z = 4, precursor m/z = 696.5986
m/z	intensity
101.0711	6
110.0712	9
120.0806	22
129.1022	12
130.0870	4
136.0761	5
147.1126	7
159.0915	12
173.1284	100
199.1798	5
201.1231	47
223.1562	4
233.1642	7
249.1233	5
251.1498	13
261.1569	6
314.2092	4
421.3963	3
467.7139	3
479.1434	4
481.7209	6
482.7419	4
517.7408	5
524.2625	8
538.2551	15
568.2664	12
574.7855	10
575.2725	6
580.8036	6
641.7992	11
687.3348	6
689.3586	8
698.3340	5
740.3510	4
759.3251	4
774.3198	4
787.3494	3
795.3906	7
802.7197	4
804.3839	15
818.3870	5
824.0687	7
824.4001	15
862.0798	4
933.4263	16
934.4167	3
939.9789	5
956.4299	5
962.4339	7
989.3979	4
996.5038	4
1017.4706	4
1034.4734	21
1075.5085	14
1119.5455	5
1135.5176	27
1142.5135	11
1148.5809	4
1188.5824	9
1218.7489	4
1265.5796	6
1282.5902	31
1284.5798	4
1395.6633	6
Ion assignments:
| m/z | ion |
|---|---|
| 101.0711 | imm(Q) |
| 120.0806 | imm(F) |
| 129.1022 | y1-18 |
| 130.0870 | y1-17 |
| 147.1126 | y1 |
| 173.1284 | a2 |
| 201.1231 | b2 |
| 249.1233 | int. FT |
| 261.1569 | y2 |
| 314.2092 | b3 |
| 479.1434 | int. SM[+15.9949]DE |
| 517.7408 | y9^2 |
| 568.2664 | y10^2 |
| 641.7992 | y11^2 |
| 689.3586 | y6 |
| 698.3340 | y12^2 |
| 787.3494 | y7-17 |
| 804.3839 | y7 |
| 824.0687 | y21^3 |
| 824.4001 | y21^3 iso1 |
| 933.4263 | y8 |
| 939.9789 | y16^2 |
| 1034.4734 | y9 |
| 1135.5176 | y10 |
| 1188.5824 | b21-18^2 |
| 1265.5796 | y11-17 |
| 1282.5902 | y11 |
| 1395.6633 | y12 |
Call: SLISM[+15.9949]DEINKQLIFTTEDNGKENK
Confidence: confident, 99%
PTMs: oxidation on M5
Formula: C118H195N31O44S
Theoretical neutral mass: 2782.3695 Da
Error: -1.5 ppm
Cleavages seen: 12 of 23
Protein match: Translin-associated protein X (TSNAX, Q99598)
Organism: Homo sapiens
Neutral mass: 2782.365 Da

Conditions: Biological source: Homo sapiens. Enzymatic digestion was performed using trypsin. The spectra were recorded with HCD fragmentation.